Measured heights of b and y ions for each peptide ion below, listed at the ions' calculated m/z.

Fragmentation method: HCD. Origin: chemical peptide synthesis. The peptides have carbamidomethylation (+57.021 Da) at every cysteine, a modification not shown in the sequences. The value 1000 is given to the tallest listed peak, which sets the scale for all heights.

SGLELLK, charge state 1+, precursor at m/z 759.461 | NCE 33
picco 387.187: 1000 b4
picco 500.271: 620 b5
picco 258.145: 420 b3
picco 373.281: 340 y3
picco 260.197: 290 y2
picco 147.113: 250 y1
picco 502.324: 100 y4
picco 613.356: 80 b6

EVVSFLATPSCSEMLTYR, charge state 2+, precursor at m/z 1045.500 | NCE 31
picco 1243.545: 1000 y10
picco 1344.592: 350 y11
picco 1415.629: 300 y12
picco 229.118: 120 b2
picco 1528.713: 110 y13
picco 675.371: 60 b6
picco 683.354: 60 y5
picco 328.187: 50 b3
picco 415.219: 50 b4
picco 175.119: 40 y1
picco 439.230: 40 y3
picco 562.287: 40 b5
picco 1146.492: 40 y9
picco 552.314: 30 y4
picco 622.276: 30 y10++
picco 746.408: 30 b7
picco 899.429: 30 y7
picco 338.182: 20 y2
picco 672.800: 20 y11++
picco 1059.460: 20 y8
picco 1675.782: 10 y14

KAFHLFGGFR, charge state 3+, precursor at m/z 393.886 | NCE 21
picco 583.299: 1000 y5
picco 436.230: 950 y4
picco 526.277: 600 y9++
picco 484.267: 570 b4
picco 417.224: 210 y7++
picco 696.383: 170 y6
picco 490.759: 150 y8++
picco 299.179: 140 b5++
picco 597.351: 120 b5
picco 242.637: 110 b4++
picco 348.695: 110 y6++
picco 292.153: 100 y5++
picco 372.713: 90 b6++
picco 379.209: 80 y3
picco 175.119: 30 y1
picco 833.442: 20 y7

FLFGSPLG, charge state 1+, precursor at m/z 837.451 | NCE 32
picco 286.176: 1000 y3
picco 261.160: 310 b2
picco 373.208: 120 y4
picco 189.123: 70 y2
picco 408.228: 40 b3
picco 552.282: 40 b5
picco 577.298: 40 y6
picco 465.250: 30 b4
picco 649.334: 20 b6
picco 762.419: 20 b7

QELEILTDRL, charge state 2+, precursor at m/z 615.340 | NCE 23
picco 617.362: 1000 y5
picco 504.278: 650 y4
picco 730.446: 650 y6
picco 972.572: 500 y8
picco 859.488: 350 y7
picco 258.108: 250 b2
picco 371.193: 150 b3
picco 500.235: 150 b4
picco 403.230: 100 y3
picco 549.793: 100 b9++
picco 613.319: 100 b5
picco 132.102: 50 y1

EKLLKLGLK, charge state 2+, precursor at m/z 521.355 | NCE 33
picco 784.565: 1000 y7
picco 671.481: 710 y6
picco 558.397: 480 y5
picco 430.302: 410 y4
picco 147.113: 370 y1
picco 371.229: 240 b3
picco 456.834: 240 y8++
picco 317.218: 230 y3
picco 258.145: 110 b2
picco 895.598: 80 b8
picco 260.197: 70 y2
picco 392.786: 40 y7++
picco 484.313: 40 b4
picco 725.492: 30 b6
picco 782.513: 20 b7
picco 912.660: 20 y8